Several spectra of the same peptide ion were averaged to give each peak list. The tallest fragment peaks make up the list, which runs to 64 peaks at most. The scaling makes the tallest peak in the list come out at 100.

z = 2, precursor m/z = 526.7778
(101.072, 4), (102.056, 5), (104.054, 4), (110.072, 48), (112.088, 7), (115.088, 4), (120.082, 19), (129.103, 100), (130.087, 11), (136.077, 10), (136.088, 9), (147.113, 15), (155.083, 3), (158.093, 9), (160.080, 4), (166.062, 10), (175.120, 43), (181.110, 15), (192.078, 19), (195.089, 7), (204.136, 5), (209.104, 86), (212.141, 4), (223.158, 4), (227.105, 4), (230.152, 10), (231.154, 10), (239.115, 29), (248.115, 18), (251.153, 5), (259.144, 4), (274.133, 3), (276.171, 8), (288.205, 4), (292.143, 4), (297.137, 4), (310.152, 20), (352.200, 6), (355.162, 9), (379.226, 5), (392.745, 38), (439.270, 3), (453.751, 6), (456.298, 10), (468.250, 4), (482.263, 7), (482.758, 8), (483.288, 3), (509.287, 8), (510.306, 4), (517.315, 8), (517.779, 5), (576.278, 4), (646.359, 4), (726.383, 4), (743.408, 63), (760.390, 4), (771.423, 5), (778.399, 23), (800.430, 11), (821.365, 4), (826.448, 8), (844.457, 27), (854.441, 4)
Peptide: AHTPEQITR (confidence 99%)
PTMs: none
Calculated monoisotopic mass: 1051.5411 Da
Intensity explained: 51%
From protein: 2-amino-3-ketobutyrate coenzyme A ligase (kbl, P0AB77)
Location: 374-382
Residues whose order the peaks leave open: A1-H2, Q6-I7
Interpreted peaks:
imm Q	101.072
imm E	102.056
imm H	110.072
imm R-NH3	112.088
y1-NH3	158.093
y1	175.120
a2	181.110
b2	209.104
int. PE	227.105
int. HT	239.115
y2-NH3	259.144
y2	276.171
b3-H2O	292.143
b3	310.152
int. PEQ	355.162
int. PEQI	468.250
y8-H2O++	482.263
y8-H2O++ M+1	482.758
y4	517.315
prec-H2O++	517.779
y5	646.359
y6-NH3	726.383
y6	743.408
y7-H2O	826.448
y7	844.457

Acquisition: The sample analysed here came from Escherichia coli. Method used for fragmentation: HCD.